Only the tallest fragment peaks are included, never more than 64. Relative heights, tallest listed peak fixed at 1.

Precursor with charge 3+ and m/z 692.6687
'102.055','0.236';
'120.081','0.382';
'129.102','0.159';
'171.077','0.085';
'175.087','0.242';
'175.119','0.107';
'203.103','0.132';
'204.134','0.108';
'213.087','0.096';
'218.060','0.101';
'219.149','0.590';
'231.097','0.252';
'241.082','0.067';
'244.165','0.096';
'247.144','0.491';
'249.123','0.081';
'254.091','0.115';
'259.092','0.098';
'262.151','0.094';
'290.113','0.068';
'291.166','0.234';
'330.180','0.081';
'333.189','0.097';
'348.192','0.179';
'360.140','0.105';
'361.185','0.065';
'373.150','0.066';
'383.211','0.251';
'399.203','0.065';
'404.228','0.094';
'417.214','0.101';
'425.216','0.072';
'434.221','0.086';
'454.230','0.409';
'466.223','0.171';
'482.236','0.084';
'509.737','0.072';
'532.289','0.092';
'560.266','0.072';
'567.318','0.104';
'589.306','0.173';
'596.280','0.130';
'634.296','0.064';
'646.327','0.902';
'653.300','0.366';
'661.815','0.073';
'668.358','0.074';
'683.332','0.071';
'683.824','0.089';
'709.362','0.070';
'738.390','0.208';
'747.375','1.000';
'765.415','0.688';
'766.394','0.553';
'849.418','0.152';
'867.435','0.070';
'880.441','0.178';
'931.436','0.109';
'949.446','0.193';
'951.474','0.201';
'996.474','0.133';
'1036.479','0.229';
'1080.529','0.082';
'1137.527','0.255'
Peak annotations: 765.415 -> y7+, 454.230 -> y4+, 653.300 -> b6+, 383.211 -> y7++, 102.055 -> E immonium, 291.166 -> y3+, 951.474 -> y9+, 880.441 -> y8+, 129.102 -> y1-H2O+, 849.418 -> b8-H2O+, 996.474 -> b9+, 596.280 -> b5+, 204.134 -> y2+, 360.140 -> internal TEE, 567.318 -> y5+, 434.221 -> b8++, 482.236 -> b4+, 1080.529 -> y10+, 668.358 -> y6+, 425.216 -> b8-H2O++, 867.435 -> b8+
Sequences that fit:
- TH(cam)SVNGITEEADPTIYSGK: 0.55
- (cam)-THSVNGITEEADPTIYSGK: 0.15
Localization is not certain.
Observed mass: 2074.984 Da

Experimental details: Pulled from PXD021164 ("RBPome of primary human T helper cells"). The sample was prepared from Homo sapiens. The study maps RNA-binding proteins (the RBPome) of primary T helper cells by UV crosslinking followed by oligo-dT RNA interactome capture and orthogonal organic phase separation. This human RNA interactome capture subset compares UV-crosslinked with non-crosslinked CD4+ T cell blasts cultured under TH0 conditions from separate donors, plus one induced regulatory T cell sample. Conditions of this sample: material: CD4+ T helper cells (TH0 culture); treatment: UV crosslinking; extract: oligo-dT RNA interactome capture eluate, RNase treated. Cleavage enzyme: trypsin. These are HCD spectra acquired on Q Exactive HF.